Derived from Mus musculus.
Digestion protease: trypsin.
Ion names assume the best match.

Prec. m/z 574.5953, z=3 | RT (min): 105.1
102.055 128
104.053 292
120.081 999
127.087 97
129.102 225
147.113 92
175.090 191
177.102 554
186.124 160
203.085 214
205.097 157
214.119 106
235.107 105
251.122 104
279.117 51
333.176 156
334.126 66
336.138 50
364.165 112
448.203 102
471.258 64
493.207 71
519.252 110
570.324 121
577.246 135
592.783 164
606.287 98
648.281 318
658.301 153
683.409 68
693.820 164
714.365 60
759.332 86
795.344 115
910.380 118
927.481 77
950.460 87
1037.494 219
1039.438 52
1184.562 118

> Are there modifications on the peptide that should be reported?
Affirmative: carbamidomethylation on C13.

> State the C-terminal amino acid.
Residue: lysine (K).

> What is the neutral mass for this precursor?
With 1.00728 as the proton mass, (m/z − 1.00728) × 3 = 1720.764 Da.

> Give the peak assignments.
ion	m/z
y1 +K	147.11
y3 +C(+57.02)G	364.17
y4 +E	493.21
y5 +L	606.29
y8 +SEK	950.46
y9 +S	1037.49
y9 2+	519.25
y10 +F	1184.56
y10 2+	592.78
y11 2+ +M	658.30
y12 2+ +A	693.82
b2 +GF	205.10
b3 +M	336.14
y1-H2O	129.10
y2-H2O	186.12
a2	177.10
int MA-CO	175.09
int MA	203.09
int FS	235.11
int FM-CO	251.12
int FM	279.12
int MAM	334.13
immonium E	102.06
immonium M	104.05
immonium F	120.08

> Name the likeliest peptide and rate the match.
1. GFMAMFSSEKLEC(+57.02)GK [99%]
Probably mixed in: NVKEVLEDFAEDGEK, 3+, precursor 574.61. Ions: b2 214.12, y3 333.18, y4 448.20, b4 471.26, b5 570.32, y5 577.25, y6 648.28, b6 683.41, y8 910.38, b8 927.48